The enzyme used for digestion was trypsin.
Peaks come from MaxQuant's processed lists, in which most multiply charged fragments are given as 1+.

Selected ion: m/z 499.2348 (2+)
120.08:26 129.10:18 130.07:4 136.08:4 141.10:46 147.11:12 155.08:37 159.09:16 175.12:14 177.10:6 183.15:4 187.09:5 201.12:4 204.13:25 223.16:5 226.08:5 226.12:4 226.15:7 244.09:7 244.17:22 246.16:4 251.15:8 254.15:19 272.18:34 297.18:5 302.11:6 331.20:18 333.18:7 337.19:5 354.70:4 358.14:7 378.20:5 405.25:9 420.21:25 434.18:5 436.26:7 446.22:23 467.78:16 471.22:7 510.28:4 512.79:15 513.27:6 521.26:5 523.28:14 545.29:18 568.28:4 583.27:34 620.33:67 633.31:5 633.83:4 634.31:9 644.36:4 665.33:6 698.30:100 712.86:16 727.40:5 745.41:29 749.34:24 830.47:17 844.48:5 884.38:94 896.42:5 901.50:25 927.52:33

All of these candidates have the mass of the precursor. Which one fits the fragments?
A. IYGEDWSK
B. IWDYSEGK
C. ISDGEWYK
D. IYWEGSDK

B, peptide IWDYSEGK.

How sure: 0.99
Interpreted peaks: y1-H2O 129.10; Y immonium 136.08; y1 147.11; W immonium 159.09; y2 204.13; a2 272.18; y3 333.18; y4 420.21; y7-NH3++ 434.18; y5 583.27; y6 698.30; y7 884.38